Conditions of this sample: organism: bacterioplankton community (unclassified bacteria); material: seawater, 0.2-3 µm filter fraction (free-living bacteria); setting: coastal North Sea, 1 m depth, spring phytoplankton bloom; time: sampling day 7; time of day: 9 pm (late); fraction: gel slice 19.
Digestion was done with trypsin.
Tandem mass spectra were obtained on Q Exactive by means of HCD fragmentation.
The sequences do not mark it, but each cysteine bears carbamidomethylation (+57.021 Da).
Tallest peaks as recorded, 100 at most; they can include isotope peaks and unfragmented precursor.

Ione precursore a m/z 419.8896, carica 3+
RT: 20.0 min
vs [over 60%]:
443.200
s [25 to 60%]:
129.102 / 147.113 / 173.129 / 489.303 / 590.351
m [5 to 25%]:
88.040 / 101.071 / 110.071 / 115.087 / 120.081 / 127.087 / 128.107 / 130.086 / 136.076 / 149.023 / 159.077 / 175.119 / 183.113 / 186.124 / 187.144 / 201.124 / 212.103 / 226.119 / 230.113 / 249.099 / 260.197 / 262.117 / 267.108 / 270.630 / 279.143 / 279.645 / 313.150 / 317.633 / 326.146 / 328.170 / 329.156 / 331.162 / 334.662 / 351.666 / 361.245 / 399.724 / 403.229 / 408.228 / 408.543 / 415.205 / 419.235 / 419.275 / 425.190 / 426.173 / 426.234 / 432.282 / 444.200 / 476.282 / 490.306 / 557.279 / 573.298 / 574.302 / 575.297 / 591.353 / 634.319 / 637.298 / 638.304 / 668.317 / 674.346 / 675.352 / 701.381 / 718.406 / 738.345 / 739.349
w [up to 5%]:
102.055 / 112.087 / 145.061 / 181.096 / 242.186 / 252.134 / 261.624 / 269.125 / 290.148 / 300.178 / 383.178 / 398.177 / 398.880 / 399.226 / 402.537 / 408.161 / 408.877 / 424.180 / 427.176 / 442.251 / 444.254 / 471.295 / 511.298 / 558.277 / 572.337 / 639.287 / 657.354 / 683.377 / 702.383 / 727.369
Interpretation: DGRNPQTGATIK
Match confidence: 0.99
PTMs: none | Formula: C51H88N18O19 | Precursor mass error: -0.3 ppm | Explained intensity: 56% | Bond coverage: 9 of 11 | Precursor neutral mass: 1256.647 Da | Stretches of unproven order: D1-R3
Labelled peaks: 88.040 -> a1 | 101.071 -> immonium Q | 112.087 -> immonium R-NH3 | 129.102 -> y1-H2O | 130.086 -> y1-NH3 | 145.061 -> a2 | 147.113 -> y1 | 159.077 -> internal TG | 212.103 -> internal NP | 226.119 -> internal PQ | 230.113 -> internal QT | 242.186 -> y2-H2O | 260.197 -> y2 | 261.624 -> b5-H2O^2 | 262.117 -> b5-NH3^2 | 270.630 -> b5^2 | 326.146 -> b6-NH3^2 | 328.170 -> internal GRN | 329.156 -> b3 | 331.162 -> internal TGAT | 334.662 -> b6^2 | 361.245 -> y3 | 399.226 -> y8-H2O^2 | 399.724 -> y8-NH3^2 | 415.205 -> a4 | 425.190 -> b4-H2O | 426.173 -> b4-NH3 | 427.176 -> b4-NH3 iso1 | 432.282 -> y4 | 443.200 -> b4 | 444.200 -> b4 iso1 | 471.295 -> y5-H2O | 489.303 -> y5 | 490.306 -> y5 iso1 | 572.337 -> y6-H2O | 590.351 -> y6 | 591.353 -> y6 iso1 | 668.317 -> b6 | 701.381 -> y7-NH3 | 702.383 -> y7-NH3 iso1 | 718.406 -> y7